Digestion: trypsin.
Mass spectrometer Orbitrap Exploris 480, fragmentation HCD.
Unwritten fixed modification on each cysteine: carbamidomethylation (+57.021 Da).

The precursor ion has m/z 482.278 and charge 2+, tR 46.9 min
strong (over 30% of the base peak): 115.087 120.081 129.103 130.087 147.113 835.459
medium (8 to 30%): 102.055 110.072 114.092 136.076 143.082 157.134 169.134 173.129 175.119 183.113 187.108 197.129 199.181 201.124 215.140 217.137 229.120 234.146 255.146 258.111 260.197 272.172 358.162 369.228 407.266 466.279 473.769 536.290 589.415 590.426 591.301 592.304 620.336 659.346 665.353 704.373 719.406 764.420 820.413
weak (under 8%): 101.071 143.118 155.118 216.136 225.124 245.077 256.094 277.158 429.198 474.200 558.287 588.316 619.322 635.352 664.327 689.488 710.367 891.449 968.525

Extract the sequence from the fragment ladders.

Precursor m/z 482.278 at 2+ works out to 962.541 Da neutral mass.

Here is the y series, read from the C-terminus and starting from water plus a proton (19.018):
y1 147.113: +128.095 = K
y2 260.197: +113.084 = L/I
y3 407.266: +147.069 = F
y5 665.353: +258.087 = perhaps E + E
y6 764.420: +99.067 = V
y7 835.459: +71.039 = A
Last y ion to whole peptide (MH+): 128.09 = K

Combined: KAV[258.087]FLK. These steps give only the mass of each gap. Read L as L or I.

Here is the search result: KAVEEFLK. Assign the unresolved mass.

- EE: calculated 258.085, observed 258.087
Whole peptide: calculated 962.544 Da, measured 962.541.

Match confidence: 99%
Annotation: [(102.055, "immonium E"), (120.081, "immonium F"), (129.103, "y1-H2O"), (130.087, "y1-NH3"), (147.113, "y1"), (183.113, "b2-NH3"), (260.197, "y2"), (358.162, "int(VEE)"), (407.266, "y3"), (429.198, "int(AVEE)"), (473.769, "precursor-NH3++"), (665.353, "y5"), (764.420, "y6"), (835.459, "y7")]